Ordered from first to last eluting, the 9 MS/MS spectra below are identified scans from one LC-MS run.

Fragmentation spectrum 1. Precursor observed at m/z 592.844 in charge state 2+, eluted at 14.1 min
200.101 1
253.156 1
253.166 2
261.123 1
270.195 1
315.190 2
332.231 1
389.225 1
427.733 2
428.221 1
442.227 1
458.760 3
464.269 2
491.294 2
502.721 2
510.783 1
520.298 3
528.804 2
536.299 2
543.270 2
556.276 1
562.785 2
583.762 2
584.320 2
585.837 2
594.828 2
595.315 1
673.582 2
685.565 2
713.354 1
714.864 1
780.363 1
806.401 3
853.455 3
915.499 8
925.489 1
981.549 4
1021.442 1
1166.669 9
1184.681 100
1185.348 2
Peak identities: {"253.166": "b2-NH3", "270.195": "b2", "332.231": "y3", "510.783": "b9-H2O^2+", "536.299": "y9^2+", "584.320": "precursor-NH3^2+", "853.455": "b7", "915.499": "y8", "981.549": "b8", "1184.681": "precursor"}
Top hit: IRPPEPYKGK - 90%

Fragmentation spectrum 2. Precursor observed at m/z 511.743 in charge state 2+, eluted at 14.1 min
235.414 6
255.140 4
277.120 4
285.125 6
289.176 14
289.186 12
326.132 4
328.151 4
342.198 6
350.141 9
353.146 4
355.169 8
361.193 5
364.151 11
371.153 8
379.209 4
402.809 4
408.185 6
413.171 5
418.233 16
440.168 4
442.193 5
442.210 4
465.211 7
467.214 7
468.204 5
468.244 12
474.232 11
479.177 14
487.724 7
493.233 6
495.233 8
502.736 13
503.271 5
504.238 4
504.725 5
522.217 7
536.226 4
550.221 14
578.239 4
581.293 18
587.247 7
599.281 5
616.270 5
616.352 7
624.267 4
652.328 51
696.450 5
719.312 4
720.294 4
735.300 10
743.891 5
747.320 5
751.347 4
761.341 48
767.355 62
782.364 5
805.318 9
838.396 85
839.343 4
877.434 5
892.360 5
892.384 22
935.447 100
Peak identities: {"289.186": "y3", "353.146": "b4-H2O", "364.151": "int(AYE)", "371.153": "b4", "418.233": "y4", "442.193": "b5", "479.177": "int(DAYE)", "502.736": "precursor-H2O^2+", "581.293": "y5", "587.247": "b6-H2O", "652.328": "y6", "767.355": "y7", "838.396": "y8", "935.447": "y9"}
Top hit: SPADAYEAAK - 99%

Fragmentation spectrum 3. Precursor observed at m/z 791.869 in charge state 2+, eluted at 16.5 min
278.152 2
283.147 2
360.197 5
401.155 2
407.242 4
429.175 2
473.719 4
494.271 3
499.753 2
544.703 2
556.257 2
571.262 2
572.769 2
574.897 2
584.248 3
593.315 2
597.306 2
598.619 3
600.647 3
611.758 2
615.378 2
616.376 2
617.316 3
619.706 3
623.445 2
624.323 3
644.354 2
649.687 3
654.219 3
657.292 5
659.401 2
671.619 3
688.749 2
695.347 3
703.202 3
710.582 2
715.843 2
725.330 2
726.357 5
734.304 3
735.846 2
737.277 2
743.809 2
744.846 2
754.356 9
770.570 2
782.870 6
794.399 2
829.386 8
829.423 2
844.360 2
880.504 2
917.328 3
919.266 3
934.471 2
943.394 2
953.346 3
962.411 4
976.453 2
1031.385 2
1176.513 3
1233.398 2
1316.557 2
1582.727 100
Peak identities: {"360.197": "y3", "407.242": "b4", "494.271": "b5", "657.292": "y11^2+", "754.356": "b7", "782.870": "precursor-H2O^2+", "829.386": "y7", "943.394": "y8-NH3", "1176.513": "y10", "1582.727": "precursor"}
Top hit: GIVHSEMPEQDQGR - 90%

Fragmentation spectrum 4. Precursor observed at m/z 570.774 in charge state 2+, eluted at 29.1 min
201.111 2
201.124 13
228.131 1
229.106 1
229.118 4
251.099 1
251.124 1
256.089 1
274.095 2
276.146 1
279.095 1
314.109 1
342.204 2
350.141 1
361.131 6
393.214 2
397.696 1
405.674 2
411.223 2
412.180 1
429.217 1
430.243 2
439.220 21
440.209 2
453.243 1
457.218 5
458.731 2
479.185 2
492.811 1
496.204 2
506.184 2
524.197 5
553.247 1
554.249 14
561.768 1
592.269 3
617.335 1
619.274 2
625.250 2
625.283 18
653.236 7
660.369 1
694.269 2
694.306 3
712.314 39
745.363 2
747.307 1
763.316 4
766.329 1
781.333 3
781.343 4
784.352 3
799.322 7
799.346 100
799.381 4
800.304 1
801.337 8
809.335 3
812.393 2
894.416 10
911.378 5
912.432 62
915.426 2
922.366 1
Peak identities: {"201.124": "a2", "229.118": "b2", "279.095": "int(DY)", "342.204": "b3", "411.223": "b4-H2O", "439.220": "y3", "554.249": "y4", "561.768": "precursor-H2O^2+", "625.283": "y5", "694.306": "y6-H2O", "712.314": "y6", "781.333": "y7-H2O", "799.346": "y7", "894.416": "y8-H2O", "912.432": "y8"}
Top hit: DLLSSADYEK - 99%

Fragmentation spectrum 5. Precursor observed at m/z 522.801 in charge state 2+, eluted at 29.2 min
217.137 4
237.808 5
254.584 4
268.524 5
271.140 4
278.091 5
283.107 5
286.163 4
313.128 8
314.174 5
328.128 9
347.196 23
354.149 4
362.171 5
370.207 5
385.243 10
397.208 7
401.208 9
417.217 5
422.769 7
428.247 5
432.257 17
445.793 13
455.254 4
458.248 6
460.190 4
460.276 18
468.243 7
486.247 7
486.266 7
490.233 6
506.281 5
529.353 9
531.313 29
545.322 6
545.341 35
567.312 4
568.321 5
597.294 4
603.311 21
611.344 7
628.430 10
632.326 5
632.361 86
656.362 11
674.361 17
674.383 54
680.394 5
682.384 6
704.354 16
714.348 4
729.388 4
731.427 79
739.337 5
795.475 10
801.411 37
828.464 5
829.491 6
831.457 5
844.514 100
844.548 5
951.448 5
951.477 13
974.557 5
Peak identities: {"314.174": "b3", "347.196": "y3", "385.243": "int(LVTA)", "460.276": "y4", "531.313": "y5", "567.312": "b6-H2O", "632.361": "y6", "680.394": "b7-H2O", "731.427": "y7", "844.514": "y8"}
Top hit: AELVTAIAEK - 99%

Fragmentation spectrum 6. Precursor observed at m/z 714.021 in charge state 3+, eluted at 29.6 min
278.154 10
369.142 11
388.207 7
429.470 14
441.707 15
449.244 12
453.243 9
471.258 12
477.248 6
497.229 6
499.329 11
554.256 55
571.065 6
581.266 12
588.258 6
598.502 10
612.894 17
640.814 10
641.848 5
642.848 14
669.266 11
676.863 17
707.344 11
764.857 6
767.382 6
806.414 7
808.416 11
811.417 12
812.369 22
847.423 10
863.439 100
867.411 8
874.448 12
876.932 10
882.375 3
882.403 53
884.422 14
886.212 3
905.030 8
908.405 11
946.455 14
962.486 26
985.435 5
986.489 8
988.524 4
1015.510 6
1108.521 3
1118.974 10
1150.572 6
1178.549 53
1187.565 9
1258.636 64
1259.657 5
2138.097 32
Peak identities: {"278.154": "y2", "441.707": "b9^2+", "453.243": "int(PQAVG)", "477.248": "y4", "554.256": "b11^2+", "581.266": "b12-NH3^2+", "806.414": "y7", "863.439": "y8", "882.403": "b9", "962.486": "y9", "1015.510": "y10-H2O", "1178.549": "b12", "1258.636": "y12"}
Top hit: DGVRGPNDAPQAVGTEVAQMK - 90%

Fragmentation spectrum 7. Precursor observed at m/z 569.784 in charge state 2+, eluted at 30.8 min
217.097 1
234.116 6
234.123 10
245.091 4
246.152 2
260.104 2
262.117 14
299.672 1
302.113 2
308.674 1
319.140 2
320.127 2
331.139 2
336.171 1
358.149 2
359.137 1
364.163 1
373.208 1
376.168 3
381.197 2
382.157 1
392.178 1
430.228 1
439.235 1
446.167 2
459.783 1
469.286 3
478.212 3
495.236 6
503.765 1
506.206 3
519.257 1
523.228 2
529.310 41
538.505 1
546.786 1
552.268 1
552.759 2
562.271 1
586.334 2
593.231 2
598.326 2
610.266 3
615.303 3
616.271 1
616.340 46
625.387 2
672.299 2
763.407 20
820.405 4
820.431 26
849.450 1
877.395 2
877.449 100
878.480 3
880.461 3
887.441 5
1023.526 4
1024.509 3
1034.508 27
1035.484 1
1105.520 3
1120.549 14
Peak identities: {"234.123": "a2", "245.091": "b2-NH3", "246.152": "y2", "262.117": "b2", "299.672": "y6-H2O^2+", "302.113": "b3-NH3", "308.674": "y6^2+", "319.140": "b3", "358.149": "b4-H2O", "359.137": "b4-NH3", "373.208": "y7-H2O^2+", "430.228": "y9-H2O^2+", "439.235": "y9^2+", "495.236": "a5", "503.765": "y10-H2O^2+", "506.206": "b5-NH3", "523.228": "b5", "529.310": "y5", "593.231": "b6-NH3", "598.326": "y6-H2O", "610.266": "b6", "616.340": "y6", "763.407": "y7", "820.431": "y8", "877.449": "y9", "1024.509": "y10"}
Top hit: NFGGFSPSVAR - 99%

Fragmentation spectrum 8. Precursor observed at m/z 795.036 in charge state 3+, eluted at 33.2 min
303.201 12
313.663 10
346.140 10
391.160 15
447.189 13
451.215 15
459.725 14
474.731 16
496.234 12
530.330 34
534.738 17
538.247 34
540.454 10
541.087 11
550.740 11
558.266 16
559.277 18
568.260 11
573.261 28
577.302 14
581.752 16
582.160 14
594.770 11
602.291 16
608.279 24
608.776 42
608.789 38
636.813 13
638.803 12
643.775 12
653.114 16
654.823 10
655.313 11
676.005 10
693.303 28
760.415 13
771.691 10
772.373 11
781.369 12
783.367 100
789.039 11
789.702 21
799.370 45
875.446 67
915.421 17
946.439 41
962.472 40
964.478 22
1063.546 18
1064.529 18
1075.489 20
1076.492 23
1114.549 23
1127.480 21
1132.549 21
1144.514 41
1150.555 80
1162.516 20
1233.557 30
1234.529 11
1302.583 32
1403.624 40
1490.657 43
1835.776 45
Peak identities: {"303.201": "y3", "391.160": "int(FEN)", "530.330": "y5", "538.247": "b9^2+", "581.752": "b10^2+", "602.291": "y12-H2O^2+", "608.279": "b11-H2O^2+", "608.776": "b11-NH3^2+", "654.823": "y13^2+", "760.415": "y7", "781.369": "b7-H2O", "789.039": "precursor-H2O^3+", "799.370": "b7", "875.446": "y8", "946.439": "b8", "962.472": "y9", "1063.546": "y10", "1075.489": "b9", "1076.492": "b9 isotope", "1132.549": "y11-H2O", "1144.514": "b10-H2O", "1150.555": "y11", "1162.516": "b10", "1233.557": "b11", "1302.583": "b12-H2O", "1403.624": "b13-H2O", "1490.657": "b14-H2O", "1835.776": "b17-H2O"}
Top hit: AIHSFENFESASTSDETLNGVK - 99%

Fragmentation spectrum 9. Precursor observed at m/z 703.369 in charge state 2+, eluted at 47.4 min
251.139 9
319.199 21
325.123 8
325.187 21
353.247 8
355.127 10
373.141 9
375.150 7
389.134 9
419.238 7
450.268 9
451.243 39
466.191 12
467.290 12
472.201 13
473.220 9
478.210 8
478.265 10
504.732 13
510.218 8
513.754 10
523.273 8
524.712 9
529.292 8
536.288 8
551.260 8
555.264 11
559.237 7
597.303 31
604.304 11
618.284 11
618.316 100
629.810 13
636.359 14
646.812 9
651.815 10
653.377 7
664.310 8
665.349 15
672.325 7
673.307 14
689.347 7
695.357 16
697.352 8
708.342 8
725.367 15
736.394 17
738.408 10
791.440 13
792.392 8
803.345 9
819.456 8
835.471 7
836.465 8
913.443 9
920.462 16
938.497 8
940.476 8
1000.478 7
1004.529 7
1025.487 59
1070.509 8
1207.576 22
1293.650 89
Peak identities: {"319.199": "y3", "325.187": "int(PIN)", "478.210": "int(QFMA)", "478.265": "b5-NH3", "504.732": "y8-NH3^2+", "597.303": "y5", "618.316": "y10^2+", "708.342": "y6-NH3", "725.367": "y6", "792.392": "b7-NH3", "938.497": "b8-H2O", "1025.487": "y8", "1070.509": "b9-NH3"}
Top hit: LGPINWQFMATK - 90%

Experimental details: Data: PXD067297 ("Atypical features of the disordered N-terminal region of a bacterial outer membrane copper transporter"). Sample: Caulobacter vibrioides NA1000. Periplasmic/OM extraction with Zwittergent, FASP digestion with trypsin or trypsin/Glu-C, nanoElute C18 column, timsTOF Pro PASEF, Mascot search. Sample conditions: strain: NA1000; medium: PYE. Digestion of the proteins employed trypsin. Mass spectrometer: timsTOF Pro.